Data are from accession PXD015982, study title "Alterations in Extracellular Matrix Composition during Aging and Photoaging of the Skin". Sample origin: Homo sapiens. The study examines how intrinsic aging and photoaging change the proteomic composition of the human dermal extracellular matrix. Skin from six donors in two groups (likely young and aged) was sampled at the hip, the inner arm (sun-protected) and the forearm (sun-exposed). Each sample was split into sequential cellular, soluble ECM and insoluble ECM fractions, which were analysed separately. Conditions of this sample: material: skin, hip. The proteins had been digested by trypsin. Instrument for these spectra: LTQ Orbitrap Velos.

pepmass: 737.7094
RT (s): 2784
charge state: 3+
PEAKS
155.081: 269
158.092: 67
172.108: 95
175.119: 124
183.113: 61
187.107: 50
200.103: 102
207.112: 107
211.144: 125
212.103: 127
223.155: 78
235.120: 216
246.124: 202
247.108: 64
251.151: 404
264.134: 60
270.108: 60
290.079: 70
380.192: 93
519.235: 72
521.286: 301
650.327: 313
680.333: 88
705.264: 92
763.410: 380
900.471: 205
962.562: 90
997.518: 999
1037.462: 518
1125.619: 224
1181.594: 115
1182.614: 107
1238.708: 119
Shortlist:
#1 QASFC(+57.02)ELHLKPHLEGAAFR - 0.99
Formula: C99H151N29O27S
Calculated monoisotopic mass: 2210.1055 Da
Precursor mass error: +0.4 ppm
Intensity explained: 66%
From protein: Tripartite motif-containing protein 29 (TRIM29, Q14134)
Position in protein: 191-209
Organism: Homo sapiens
Matched peaks: y1-NH3 158.092 | a2 172.108 | y1 175.119 | b2 200.103 | internal-LH-CO 223.155 | internal-PH 235.120 | internal-LH 251.151 | b3-NH3 270.108 | internal-C(+57.02)E 290.079 | internal-ELH 380.192 | y5 521.286 | y6 650.327 | b6-H2O 705.264 | y7 763.410 | y8 900.471 | y9 997.518 | y10 1125.619 | y11 1238.708